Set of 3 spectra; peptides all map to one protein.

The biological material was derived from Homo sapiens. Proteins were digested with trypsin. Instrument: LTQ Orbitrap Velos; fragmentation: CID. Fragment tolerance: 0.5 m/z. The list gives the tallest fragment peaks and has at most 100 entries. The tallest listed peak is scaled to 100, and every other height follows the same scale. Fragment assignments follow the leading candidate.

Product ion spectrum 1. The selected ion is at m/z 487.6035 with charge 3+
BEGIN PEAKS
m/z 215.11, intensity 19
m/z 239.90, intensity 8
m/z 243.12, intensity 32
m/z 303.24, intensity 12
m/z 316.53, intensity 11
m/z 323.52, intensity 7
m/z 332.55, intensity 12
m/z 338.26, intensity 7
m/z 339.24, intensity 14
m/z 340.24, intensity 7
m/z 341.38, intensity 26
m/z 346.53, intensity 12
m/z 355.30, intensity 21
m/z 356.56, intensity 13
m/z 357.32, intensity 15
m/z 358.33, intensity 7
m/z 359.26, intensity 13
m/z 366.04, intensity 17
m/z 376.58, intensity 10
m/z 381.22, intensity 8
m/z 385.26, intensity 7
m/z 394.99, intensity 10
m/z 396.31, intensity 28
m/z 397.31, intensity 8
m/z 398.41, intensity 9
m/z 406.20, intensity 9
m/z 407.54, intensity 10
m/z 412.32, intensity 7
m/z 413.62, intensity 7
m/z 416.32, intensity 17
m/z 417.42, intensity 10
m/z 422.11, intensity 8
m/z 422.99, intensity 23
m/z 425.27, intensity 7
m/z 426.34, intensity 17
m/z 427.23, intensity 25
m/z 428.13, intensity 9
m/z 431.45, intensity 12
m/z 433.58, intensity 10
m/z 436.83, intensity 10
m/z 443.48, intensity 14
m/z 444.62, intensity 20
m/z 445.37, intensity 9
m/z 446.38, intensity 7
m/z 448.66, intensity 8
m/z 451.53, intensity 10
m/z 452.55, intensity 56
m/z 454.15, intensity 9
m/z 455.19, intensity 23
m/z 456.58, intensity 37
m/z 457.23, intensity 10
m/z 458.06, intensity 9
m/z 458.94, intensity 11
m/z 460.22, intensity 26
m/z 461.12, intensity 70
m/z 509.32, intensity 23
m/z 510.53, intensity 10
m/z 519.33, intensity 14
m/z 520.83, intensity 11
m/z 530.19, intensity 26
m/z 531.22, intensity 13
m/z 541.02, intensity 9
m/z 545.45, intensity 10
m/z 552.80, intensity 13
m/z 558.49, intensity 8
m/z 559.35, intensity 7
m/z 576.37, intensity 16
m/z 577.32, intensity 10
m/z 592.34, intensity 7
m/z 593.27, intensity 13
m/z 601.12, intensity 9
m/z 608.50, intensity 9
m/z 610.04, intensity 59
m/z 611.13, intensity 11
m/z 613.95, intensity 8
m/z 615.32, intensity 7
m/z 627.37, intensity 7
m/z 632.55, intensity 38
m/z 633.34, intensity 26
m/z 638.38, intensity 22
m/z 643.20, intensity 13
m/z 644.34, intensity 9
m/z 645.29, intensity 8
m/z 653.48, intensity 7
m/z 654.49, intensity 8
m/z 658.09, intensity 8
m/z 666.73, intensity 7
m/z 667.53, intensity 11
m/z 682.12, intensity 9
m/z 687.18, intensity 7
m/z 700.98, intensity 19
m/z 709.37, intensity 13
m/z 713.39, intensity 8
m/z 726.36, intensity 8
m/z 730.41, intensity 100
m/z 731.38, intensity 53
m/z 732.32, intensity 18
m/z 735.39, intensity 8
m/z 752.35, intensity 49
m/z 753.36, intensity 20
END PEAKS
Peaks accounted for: 752.35 is y6, 396.31 is y3, 509.32 is y4, 638.38 is y5, 355.30 is b6^2+, 753.36 is y6 M+1, 426.34 is y7^2+, 709.37 is b6, 397.31 is y3 M+1, 412.32 is b7^2+, 592.34 is b5-H2O
Possible identities:
1. SK(+8.01)EQEVNELLQK(+8.01) (prob. 98%)

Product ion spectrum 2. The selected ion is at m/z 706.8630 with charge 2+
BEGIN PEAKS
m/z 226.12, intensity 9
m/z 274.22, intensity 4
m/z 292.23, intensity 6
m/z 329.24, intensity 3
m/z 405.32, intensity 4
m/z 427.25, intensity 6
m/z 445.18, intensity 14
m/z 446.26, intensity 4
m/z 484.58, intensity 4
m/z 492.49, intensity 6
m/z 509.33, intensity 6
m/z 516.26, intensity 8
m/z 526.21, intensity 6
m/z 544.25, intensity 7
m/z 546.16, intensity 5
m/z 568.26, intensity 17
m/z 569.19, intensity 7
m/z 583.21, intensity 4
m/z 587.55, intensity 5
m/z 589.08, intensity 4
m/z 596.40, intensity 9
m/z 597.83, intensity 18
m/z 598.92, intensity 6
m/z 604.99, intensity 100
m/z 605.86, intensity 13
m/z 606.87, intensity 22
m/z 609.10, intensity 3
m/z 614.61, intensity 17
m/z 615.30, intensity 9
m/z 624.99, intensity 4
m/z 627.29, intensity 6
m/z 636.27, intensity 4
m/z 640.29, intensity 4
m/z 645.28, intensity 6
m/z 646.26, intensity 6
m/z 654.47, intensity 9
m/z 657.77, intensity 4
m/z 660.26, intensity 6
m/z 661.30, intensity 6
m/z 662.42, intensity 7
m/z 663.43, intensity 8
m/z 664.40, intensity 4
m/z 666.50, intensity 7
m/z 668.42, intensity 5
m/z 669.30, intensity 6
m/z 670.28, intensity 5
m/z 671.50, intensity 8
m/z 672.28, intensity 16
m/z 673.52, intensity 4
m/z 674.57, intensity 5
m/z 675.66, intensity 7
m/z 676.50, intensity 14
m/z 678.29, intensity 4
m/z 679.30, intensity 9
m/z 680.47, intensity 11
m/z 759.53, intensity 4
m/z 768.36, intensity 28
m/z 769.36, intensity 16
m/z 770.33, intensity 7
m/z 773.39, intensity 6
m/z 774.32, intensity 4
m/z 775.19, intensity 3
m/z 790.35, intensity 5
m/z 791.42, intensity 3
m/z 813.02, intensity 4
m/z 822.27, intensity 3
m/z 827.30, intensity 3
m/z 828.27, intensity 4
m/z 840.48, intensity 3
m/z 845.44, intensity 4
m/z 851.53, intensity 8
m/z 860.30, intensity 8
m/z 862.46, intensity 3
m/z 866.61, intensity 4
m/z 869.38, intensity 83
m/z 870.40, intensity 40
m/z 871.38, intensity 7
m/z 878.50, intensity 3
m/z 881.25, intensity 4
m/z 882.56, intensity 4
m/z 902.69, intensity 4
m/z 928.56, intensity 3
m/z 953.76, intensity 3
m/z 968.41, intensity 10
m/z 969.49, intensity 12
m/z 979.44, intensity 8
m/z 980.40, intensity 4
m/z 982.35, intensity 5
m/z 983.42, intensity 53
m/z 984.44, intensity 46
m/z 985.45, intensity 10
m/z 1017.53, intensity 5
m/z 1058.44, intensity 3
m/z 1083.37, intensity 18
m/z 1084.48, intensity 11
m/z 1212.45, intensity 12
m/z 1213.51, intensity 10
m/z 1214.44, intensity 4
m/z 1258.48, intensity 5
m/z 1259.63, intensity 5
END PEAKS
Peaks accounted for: 869.38 is y7, 870.40 is y7 M+1, 768.36 is y6, 606.87 is y10^2+, 597.83 is y10-H2O^2+, 1083.37 is y9, 568.26 is y4, 769.36 is y6 M+1, 445.18 is b4, 1212.45 is y10, 1084.48 is y9 M+1, 1213.51 is y10 M+1, 968.41 is y8, 654.47 is y11-H2O^2+, 679.30 is y5-H2O, 516.26 is a5, 569.19 is y4 M+1, 544.25 is b5, 427.25 is b4-H2O, 292.23 is y2, 526.21 is b5-H2O, 645.28 is b6, 627.29 is b6-H2O, 1258.48 is b11, 845.44 is b8, 446.26 is b4 M+1, 405.32 is y3, 827.30 is b8-H2O
Possible identities:
1. SLEDVTAEYIHK(+8.01) (prob. 99%)

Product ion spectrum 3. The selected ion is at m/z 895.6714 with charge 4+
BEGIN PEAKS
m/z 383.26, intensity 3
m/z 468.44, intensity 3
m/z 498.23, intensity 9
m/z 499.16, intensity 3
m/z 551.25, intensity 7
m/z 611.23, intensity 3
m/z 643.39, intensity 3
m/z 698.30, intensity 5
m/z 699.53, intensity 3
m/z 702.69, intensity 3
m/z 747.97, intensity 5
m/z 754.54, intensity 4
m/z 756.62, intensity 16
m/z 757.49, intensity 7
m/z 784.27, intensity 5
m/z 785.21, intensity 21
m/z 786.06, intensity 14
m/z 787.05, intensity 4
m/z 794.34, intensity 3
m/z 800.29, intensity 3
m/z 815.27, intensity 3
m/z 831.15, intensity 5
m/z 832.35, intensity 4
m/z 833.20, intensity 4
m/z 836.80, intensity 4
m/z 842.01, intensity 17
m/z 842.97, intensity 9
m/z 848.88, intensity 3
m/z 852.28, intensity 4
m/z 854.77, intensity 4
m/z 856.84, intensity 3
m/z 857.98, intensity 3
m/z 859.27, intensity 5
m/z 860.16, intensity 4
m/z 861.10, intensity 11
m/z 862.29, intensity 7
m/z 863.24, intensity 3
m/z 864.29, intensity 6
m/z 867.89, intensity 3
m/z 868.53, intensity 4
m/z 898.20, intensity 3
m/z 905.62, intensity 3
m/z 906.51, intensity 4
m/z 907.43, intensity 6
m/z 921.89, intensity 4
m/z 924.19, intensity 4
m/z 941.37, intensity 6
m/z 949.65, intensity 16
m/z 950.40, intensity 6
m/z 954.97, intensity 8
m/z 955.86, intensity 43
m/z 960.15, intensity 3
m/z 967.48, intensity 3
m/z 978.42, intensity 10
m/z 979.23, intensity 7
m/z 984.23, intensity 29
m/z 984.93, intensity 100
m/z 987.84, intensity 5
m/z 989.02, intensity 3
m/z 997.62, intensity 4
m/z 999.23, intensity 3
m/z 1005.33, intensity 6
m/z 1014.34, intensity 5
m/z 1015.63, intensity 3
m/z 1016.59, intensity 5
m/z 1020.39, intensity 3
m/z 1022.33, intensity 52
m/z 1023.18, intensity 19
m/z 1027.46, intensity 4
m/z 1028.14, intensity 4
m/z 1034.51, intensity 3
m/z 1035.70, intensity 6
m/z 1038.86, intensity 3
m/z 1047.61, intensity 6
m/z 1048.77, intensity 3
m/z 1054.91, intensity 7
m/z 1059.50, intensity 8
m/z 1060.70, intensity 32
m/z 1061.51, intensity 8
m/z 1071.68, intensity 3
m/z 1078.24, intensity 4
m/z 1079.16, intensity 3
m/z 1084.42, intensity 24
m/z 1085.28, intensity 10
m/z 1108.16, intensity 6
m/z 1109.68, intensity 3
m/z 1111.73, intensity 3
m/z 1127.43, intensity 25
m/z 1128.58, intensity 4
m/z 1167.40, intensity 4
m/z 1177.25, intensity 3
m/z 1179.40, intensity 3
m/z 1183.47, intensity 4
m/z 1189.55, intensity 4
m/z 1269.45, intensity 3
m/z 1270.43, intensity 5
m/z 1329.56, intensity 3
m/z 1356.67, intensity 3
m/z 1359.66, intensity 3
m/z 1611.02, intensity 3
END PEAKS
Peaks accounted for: 984.93 is y28^3+, 1022.33 is y10, 955.86 is y27^3+, 1060.70 is y30^3+, 1127.43 is y32^3+, 1084.42 is y31^3+, 785.21 is y16^2+ or y23^3+, 1023.18 is y10 M+1, 842.01 is y17^2+, 978.42 is b9, 498.23 is b5-H2O, 979.23 is b9 M+1, 551.25 is y5, 907.43 is y9-H2O, 698.30 is b7-H2O, 868.53 is y8, 499.16 is b5-H2O M+1, 611.23 is b6-H2O, 1356.67 is b26^2+, 1034.51 is b19^2+
Possible identities:
1. EAEADLSFDSYHSTQTDLGPSLGK(+8.01)PGETSPPDSK(+8.01) (prob. 99%)

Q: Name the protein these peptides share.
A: Ankycorbin (RAI14, Q9P0K7).

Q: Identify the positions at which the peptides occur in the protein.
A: EAEADLSFDSYHSTQTDLGPSLGKPGETSPPDSK (377-410), SLEDVTAEYIHK (667-678), SKEQEVNELLQK (844-855).

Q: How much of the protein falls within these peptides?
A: Coverage: 58 of 980 residues, 6%.